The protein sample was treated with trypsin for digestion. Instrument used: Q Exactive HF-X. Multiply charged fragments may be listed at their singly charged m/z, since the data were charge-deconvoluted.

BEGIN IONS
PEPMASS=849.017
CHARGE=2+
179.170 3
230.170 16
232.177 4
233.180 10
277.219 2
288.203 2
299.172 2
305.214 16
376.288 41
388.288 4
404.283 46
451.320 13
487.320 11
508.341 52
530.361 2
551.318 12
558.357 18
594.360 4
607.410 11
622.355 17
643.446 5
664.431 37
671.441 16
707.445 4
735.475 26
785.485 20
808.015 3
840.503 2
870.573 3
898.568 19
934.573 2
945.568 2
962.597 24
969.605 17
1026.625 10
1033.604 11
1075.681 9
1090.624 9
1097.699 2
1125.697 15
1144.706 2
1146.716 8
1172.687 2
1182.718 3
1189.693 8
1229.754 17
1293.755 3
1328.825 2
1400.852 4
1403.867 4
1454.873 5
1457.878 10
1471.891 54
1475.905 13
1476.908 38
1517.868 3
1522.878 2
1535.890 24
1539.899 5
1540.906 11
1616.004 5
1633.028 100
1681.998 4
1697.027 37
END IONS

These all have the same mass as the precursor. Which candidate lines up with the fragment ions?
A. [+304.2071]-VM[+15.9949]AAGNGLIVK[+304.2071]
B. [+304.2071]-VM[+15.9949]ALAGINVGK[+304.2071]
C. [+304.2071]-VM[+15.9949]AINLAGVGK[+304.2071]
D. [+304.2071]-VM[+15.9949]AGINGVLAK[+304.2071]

Answer: C
Series b and y, matched ions: 7 for A, 12 for B, 15 for C and 7 for D.

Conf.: 99%
Annotation:
- y2, 508.341
- b1, 404.283
- a1, 376.288
- y4, 664.431
- precursor, 1697.027
- y5, 735.475
- y7, 962.597
- b5-CH4SO, 785.485
- b6-CH4SO, 898.568
- b3-CH4SO, 558.357
- b7-CH4SO, 969.605
- b3, 622.355
- y10-CH4SO, 1229.754
- tag ion, 305.214
- b4-CH4SO, 671.441
- b9-CH4SO, 1125.697
- y1, 451.320
- b2, 551.318
- y3, 607.410
- b2-CH4SO, 487.320
- b7, 1033.604
- b8-CH4SO, 1026.625
- y8, 1075.681
- b8, 1090.624
- b9, 1189.693
- y9, 1146.716
- a3, 594.360
- b10-CH4SO, 1182.718
- y10, 1293.755
- precursor-NH3++, 840.503
- y7-NH3, 945.568
- internal AIN, 299.172